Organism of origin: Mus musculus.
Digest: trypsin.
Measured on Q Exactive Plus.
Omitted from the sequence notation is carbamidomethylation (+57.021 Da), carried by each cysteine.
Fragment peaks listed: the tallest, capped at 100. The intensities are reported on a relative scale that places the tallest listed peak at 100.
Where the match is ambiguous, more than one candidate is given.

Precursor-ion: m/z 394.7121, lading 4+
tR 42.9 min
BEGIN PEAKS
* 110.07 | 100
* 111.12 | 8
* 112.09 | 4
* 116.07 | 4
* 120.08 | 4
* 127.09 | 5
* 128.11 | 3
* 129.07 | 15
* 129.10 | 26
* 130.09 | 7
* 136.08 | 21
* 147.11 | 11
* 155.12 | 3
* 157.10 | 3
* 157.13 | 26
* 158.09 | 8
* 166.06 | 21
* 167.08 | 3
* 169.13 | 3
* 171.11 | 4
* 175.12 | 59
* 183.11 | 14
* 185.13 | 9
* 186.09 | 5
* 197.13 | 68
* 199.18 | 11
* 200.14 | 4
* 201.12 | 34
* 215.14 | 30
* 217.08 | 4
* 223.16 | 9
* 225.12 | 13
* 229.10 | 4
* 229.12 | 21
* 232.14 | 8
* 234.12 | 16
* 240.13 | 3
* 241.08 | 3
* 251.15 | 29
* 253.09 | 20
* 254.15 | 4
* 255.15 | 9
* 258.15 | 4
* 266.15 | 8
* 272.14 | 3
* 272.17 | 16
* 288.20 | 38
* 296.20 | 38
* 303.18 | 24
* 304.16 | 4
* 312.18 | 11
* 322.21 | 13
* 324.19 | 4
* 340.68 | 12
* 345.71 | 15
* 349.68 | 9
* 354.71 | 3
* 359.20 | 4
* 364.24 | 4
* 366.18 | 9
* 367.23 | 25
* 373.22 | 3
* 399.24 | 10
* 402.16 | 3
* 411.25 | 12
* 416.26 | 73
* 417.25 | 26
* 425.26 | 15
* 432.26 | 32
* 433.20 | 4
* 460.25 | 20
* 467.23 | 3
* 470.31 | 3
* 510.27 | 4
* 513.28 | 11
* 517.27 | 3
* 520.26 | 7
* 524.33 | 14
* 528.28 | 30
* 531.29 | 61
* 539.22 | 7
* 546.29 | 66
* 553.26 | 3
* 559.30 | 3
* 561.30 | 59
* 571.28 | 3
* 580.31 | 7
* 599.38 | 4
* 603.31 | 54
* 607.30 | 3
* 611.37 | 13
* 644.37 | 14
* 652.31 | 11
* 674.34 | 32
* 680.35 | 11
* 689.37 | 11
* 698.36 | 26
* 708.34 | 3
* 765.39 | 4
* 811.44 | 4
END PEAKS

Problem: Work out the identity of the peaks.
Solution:
y1	175.12
y2	272.17
y3	373.22
y4	460.25
y5	561.30
y6	698.36
y6++	349.68
y7	811.44
b3	364.24
b4++	240.13
b5	580.31
b7	765.39
y1-NH3	158.09
y2-NH3	255.15
y6-H2O	680.35
y6-H2O++	340.68
a2	199.18
internal-IHD	366.18
internal-DTAN	402.16
internal-IHDT	467.23
imm H	110.07
imm R-NH3	112.09

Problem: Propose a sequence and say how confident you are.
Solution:
1) LIHDTANIHTSTPR (prob. 0.98)